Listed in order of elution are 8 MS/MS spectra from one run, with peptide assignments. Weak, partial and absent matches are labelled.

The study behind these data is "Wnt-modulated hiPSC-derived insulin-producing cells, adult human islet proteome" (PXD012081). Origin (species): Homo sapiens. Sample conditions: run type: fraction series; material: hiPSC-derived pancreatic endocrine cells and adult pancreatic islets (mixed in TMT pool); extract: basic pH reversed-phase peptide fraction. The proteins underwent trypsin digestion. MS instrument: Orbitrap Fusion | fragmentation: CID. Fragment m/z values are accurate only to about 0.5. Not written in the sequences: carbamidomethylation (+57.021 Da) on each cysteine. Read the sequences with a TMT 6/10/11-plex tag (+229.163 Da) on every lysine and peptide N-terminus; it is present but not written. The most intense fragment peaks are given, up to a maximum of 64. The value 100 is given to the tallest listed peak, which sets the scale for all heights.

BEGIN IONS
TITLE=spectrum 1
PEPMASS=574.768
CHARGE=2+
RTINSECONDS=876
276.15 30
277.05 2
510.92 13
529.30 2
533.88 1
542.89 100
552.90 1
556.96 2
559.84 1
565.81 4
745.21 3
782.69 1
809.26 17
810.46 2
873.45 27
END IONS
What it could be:
#1 M[Oxidation]M[Oxidation]SFDTR, low
Ions assigned:
ion	m/z
y2 +TR	276.15
b5	873.45
parent-H2O 2+	565.81

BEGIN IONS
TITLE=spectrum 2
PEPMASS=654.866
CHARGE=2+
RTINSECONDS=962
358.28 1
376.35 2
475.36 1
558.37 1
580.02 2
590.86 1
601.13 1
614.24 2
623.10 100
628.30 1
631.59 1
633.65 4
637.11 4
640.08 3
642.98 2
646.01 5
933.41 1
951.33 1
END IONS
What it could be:
#1 QAEM[Oxidation]EVK, low
#2 QDEMTVK, very low
Different peptides fit this precursor.
Ions assigned (top candidate):
ion	m/z
y1 +K	376.35
y2 +V	475.36
b3 +QAE	558.37
parent-H2O 2+	646.01

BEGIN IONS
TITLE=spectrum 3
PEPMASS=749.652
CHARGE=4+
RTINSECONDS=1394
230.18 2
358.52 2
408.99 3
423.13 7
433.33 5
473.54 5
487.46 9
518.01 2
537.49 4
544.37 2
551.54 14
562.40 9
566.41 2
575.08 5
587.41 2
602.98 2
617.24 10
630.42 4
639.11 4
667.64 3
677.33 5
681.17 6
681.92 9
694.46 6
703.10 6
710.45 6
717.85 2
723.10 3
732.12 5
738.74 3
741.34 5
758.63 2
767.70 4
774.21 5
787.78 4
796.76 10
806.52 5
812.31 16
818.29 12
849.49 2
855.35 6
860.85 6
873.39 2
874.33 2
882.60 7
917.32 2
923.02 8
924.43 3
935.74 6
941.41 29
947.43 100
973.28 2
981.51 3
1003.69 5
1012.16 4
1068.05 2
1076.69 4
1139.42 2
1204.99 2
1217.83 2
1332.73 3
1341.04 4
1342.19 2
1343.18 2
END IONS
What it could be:
#1 KQEEQMETEQQNKDEGK, very high
Theoretical neutral mass: 2994.5740 Da
Intensity explained: 32%
Ions assigned:
ion	m/z
y2 +GK	433.33
y3 +E	562.40
y4 +D	677.33
y5 2+ +K	518.01
y6 2+ +N	575.08
y7 2+ +Q	639.11
y8 2+ +Q	703.10
y10 2+ +TE	818.29
y11 2+ +E	882.60
y13 2+ +QM	1012.16
y14 2+ +E	1076.69
y16 2+ +QE	1204.99
b1 +K	587.41
b4 2+ +QEE	487.46
b5 2+ +Q	551.54
b6 2+ +M	617.24
b8 2+ +ET	732.12
b9 2+ +E	796.76
b11 2+ +QQ	924.43
b12 2+ +N	981.51
b14 3+ +KD	812.31

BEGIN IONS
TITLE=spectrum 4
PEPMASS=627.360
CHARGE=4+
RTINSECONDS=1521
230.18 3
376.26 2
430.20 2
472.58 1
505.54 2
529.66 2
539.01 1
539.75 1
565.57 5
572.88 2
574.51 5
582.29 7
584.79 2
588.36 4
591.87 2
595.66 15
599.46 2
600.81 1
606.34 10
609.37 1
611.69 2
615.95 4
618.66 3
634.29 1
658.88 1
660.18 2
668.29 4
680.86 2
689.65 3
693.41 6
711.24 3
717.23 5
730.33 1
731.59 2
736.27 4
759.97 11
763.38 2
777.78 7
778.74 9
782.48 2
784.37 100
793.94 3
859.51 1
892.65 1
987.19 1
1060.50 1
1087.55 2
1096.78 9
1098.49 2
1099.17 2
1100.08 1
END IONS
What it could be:
#1 AEVGKGEQKEEEEK, very high
Theoretical neutral mass: 2505.4098 Da
Intensity explained: 8%
Ions assigned:
ion	m/z
y1 +K	376.26
y7 2+	689.65
y11 3+	660.18
y12 3+ +V	693.41
y13 3+ +E	736.27
b7 2+	565.57

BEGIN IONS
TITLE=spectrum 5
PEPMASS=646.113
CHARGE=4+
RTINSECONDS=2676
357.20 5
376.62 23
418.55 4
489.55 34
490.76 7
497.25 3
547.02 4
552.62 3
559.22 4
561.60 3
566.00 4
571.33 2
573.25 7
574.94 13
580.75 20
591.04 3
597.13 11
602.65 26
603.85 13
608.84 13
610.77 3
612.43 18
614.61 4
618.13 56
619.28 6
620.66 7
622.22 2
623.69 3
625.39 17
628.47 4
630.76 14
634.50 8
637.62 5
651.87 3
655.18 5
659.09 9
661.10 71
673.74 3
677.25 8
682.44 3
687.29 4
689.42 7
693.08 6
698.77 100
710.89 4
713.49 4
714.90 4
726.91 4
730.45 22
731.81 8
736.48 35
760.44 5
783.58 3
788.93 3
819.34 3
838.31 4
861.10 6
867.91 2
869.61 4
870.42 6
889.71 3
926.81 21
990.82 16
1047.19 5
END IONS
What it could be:
#1 RPPGRPGGGGEM[Oxidation]ENTLQLIK, very high
Theoretical neutral mass: 2580.4212 Da
Intensity explained: 48%
Ions assigned:
ion	m/z
y1 +K	376.62
y2 +I	489.55
y3 +L	602.65
b4	637.62
b16 3+	618.13
b17 2+ +Q	990.82
b17 3+	661.10
b18 2+ +L	1047.19
b19 3+ +I	736.48
a3	552.62
b3 or b15 3+	580.75
y4 or b19-H2O 3+	730.45
b16 2+ or y6-H2O	926.81
y3 iso1	603.85

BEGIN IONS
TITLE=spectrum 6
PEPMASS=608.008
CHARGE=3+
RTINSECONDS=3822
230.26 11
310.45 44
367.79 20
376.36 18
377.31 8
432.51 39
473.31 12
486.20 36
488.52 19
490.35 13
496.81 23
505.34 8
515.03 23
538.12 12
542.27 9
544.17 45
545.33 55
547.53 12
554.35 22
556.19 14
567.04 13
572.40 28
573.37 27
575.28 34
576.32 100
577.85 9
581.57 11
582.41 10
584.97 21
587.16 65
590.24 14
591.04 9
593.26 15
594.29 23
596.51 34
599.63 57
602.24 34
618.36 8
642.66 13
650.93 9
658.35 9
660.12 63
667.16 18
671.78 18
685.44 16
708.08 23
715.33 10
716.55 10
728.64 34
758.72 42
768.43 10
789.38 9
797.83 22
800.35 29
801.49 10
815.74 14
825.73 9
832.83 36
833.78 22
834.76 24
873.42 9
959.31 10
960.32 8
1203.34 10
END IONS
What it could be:
#1 M[Oxidation]IEDLELSNKR, low
Ions assigned:
ion	m/z
y6 2+	488.52
y9 2+ +EDL	667.16
b2 +M[Oxidation]I	490.35
b7 2+ or y7 2+	545.33

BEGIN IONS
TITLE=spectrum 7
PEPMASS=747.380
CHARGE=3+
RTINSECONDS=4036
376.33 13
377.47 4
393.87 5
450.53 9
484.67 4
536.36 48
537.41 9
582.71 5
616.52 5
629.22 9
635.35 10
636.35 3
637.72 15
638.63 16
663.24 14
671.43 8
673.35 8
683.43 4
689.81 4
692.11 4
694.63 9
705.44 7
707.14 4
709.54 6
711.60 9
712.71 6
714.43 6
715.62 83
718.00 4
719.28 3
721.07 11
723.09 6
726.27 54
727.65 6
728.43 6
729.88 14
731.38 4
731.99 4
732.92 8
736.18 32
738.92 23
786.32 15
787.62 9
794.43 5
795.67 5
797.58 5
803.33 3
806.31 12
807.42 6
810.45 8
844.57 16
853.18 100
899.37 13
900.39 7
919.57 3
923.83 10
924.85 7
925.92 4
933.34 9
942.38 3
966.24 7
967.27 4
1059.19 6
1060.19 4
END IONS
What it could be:
#1 SPSTAILCNTCGNVCK, very high
Theoretical neutral mass: 2239.1165 Da
Intensity explained: 39%
Ions assigned:
ion	m/z
y1 +K	376.33
y2 +C	536.36
y3 +V	635.35
y5 +GN	806.31
y9 2+	671.43
b5	673.35
b6 +I	786.32
b7 +L	899.37
b10 2+ +CNT	637.72
b14 2+	853.18
b15 2+ +C	933.34
y4-H2O	731.38
b15-H2O 2+	923.83
y1 iso1	377.47
y2 iso1	537.41
y3 iso1	636.35
y5 iso1	807.42
b7 iso1	900.39

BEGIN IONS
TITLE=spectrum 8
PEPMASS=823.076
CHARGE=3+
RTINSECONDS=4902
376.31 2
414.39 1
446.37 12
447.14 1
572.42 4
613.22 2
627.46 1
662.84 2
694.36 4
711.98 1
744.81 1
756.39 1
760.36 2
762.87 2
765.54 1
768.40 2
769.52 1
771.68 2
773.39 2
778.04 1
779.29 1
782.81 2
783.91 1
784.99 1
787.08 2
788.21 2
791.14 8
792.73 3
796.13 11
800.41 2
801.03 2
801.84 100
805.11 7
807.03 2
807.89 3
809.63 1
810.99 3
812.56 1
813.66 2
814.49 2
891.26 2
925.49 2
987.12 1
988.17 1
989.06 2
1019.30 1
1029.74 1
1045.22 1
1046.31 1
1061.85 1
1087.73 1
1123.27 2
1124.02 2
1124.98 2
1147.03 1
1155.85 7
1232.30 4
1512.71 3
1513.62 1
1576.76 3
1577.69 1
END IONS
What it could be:
#1 DM[Oxidation]GFQYSCINDYRPVK, high
Theoretical neutral mass: 2466.2077 Da
Intensity explained: 10%
Ions assigned:
ion	m/z
y1 +K	376.31
y3 +PV	572.42
y5 2+ +YR	446.37
b11	1576.76
y11-H2O 2+	813.66
b11 iso1	1577.69